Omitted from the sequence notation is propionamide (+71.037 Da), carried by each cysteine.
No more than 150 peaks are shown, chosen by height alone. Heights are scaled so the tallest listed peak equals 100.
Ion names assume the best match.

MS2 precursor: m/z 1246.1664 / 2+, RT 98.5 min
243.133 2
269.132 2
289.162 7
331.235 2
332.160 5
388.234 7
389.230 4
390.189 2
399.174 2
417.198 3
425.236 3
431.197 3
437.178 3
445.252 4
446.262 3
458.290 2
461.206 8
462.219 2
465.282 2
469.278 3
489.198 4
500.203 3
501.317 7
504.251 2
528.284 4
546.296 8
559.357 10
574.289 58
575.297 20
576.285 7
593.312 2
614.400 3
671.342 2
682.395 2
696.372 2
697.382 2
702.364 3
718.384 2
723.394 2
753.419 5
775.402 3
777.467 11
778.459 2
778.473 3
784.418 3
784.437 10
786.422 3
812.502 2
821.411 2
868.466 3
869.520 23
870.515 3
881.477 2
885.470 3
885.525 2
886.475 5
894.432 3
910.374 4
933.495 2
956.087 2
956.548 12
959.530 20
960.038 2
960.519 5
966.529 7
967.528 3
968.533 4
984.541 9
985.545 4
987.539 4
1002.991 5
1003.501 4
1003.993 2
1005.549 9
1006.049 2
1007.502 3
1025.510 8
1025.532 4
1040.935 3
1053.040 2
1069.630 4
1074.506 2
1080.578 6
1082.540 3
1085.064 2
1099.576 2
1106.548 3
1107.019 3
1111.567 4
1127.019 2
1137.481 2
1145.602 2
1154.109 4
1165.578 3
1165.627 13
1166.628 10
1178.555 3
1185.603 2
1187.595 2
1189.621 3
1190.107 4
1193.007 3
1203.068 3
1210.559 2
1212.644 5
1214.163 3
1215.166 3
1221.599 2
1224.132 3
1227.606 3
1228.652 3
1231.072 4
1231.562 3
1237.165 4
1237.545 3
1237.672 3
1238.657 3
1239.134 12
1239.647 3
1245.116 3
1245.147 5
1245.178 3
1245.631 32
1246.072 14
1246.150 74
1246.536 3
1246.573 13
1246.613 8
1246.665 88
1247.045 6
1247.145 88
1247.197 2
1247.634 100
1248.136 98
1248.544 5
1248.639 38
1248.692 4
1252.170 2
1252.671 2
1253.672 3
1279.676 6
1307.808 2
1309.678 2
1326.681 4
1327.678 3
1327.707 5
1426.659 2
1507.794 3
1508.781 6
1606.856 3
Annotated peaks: 289.162: y2 +NR | 388.234: y3 +V | 501.317: y4 +L | 614.400: y5 +L | 777.467: y6 +Y | 1165.627: y9 +PQY | 1279.676: y10 +N | 1507.794: y12 +DL | 1606.856: y13 +V | 959.530: y16²⁺ +PLT | 1080.578: y18²⁺ +LE | 1154.109: y19²⁺ +M[Oxidation] | 1189.621: y20²⁺ +A | 332.160: b3 +IAM[Oxidation] | 445.252: b4 +L | 574.289: b5 +E | 671.342: b6 +P | 784.418: b7 +L | 885.470: b8 +T | 984.541: b9 +V | 1099.576: b10 +D | 1212.644: b11 +L | 1326.681: b12 +N | 1145.602: y19-NH3²⁺ | 966.529: b9-H2O | 1309.678: b12-NH3 | 546.296: a5 | 956.548: a9 | 1214.163: precursor-CH4SO²⁺ | 1237.165: precursor-H2O²⁺ | 461.206: AM[Oxidation]LE internal | 575.297: b5 13C | 778.473: y6 13C | 960.038: y16²⁺ 13C | 967.528: b9-H2O 13C | 985.545: b9 13C | 1166.628: y9 13C | 1237.672: precursor-H2O²⁺ 13C | 1327.678: b12 13C
Hits:
  IAM[Oxidation]LEPLTVDLNPQYYLLVNR [0.99]
Mods: oxidation on M3 | Formula: C114H183N27O33S | Precursor mass error: -0.4 ppm | Stretches of unproven order: P13-Y15, N20-R21

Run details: The sample derives from Homo sapiens. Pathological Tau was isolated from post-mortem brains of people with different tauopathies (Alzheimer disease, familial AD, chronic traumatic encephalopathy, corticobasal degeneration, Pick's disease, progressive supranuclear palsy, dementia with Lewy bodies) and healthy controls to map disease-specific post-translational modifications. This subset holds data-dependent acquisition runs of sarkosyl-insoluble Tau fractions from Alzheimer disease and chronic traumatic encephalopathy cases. Sample details: material: cerebral cortex; clinical group: chronic traumatic encephalopathy; extract: sarkosyl-insoluble fraction. Proteolysis: trypsin. The instrument used was timsTOF Pro.